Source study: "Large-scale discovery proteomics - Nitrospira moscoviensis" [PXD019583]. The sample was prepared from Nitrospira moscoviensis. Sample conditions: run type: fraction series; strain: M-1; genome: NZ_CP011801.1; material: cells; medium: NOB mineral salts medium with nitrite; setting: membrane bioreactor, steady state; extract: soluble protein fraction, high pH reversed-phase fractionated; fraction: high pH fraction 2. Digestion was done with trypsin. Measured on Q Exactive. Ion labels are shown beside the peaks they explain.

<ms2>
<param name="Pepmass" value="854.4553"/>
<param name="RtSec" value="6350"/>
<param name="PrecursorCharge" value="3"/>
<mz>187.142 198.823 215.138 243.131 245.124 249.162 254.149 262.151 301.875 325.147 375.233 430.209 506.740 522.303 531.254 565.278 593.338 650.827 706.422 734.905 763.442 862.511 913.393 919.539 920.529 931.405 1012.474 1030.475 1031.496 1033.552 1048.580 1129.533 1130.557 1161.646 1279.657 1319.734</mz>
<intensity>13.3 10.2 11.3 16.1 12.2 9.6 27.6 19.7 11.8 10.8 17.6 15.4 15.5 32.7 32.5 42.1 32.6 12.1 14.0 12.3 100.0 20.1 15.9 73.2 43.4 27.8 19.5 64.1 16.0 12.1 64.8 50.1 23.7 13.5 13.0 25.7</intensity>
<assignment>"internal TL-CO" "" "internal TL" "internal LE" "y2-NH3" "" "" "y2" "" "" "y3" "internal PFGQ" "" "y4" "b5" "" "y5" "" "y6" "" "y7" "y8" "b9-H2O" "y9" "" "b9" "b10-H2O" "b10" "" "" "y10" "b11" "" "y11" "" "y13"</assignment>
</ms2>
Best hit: TPFGQPSDTVVLGTLEGVGIAFLSR (prob. 99%)
Molecular formula: C116H185N29O36
Calculated mass: 2560.3537 Da
Share of listed intensity explained: 73%
Cleavages seen: 15 of 24
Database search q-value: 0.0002
Protein: S-methyl-5'-thioadenosine phosphorylase (mtnP, A0A0K2GHH8)
Protein positions: 36-60
Measured neutral mass: 2560.344 Da
Stretches of unproven order: T1-Q5, P6-T9, G13-T14, S24-R25